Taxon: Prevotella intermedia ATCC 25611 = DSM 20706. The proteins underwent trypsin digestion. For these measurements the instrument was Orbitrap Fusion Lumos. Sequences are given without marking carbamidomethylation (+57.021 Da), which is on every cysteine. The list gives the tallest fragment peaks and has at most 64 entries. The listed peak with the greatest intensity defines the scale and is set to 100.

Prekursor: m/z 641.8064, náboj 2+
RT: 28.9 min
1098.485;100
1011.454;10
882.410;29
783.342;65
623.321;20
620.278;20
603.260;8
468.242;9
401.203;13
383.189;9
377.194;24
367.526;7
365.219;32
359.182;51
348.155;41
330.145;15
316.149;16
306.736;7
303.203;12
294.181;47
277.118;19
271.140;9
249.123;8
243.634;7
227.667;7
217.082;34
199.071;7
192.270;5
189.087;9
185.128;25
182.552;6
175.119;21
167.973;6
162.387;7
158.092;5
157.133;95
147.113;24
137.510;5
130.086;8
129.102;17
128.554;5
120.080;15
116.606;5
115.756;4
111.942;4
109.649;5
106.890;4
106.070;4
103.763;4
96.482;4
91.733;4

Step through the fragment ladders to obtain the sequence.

For the precursor at m/z 641.8064 in charge state 2+, the neutral mass is 1281.598 Da.

y ions: C-terminus first, starting mass water plus a proton (19.018):
y1 175.119: +156.101 = R
y 377.194: +202.075 = a gap (could be A + M, or D + S, in either order)
y 620.278: +243.084 = a gap (could be D + Q, or E + N, or G + W, in either order)
y 783.342: +163.064 = Y
y 882.410: +99.068 = V
y 1011.454: +129.044 = E
y 1098.485: +87.031 = S
The gap from the last y ion to the whole peptide (MH+) is 184.12, which corresponds to a gap (could be A + L/I, in either order)

b ladder (N-terminus first), start = proton (1.007):
b2 185.128: +184.121 = a gap (could be A + L/I, in either order)
b4 401.203: +216.075 = a gap (could be D + T, or E + S, in either order)

Reading, N- to C-terminus: [gap 184.121]SEVY[gap 243.084][gap 202.075]R (unresolved stretches are given as masses).

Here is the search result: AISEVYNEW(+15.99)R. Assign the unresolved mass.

AI accounts for the 184.121 gap (calc. 184.121).
NE accounts for the 243.084 gap (calc. 243.086).
W(+15.99) accounts for the 202.075 gap (calc. 202.074).
The peptide's calculated mass is 1281.599 Da.

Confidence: 0.90
Annotation: 157.133 [a2], 158.092 [y1-NH3], 175.119 [y1], 185.128 [b2], 189.087 [internal SE-CO], 199.071 [internal SE-H2O], 217.082 [internal SE], 316.149 [internal SEV], 359.182 [y2-H2O], 377.194 [y2], 383.189 [b4-H2O], 401.203 [b4], 620.278 [y4], 783.342 [y5], 882.410 [y6], 1011.454 [y7], 1098.485 [y8]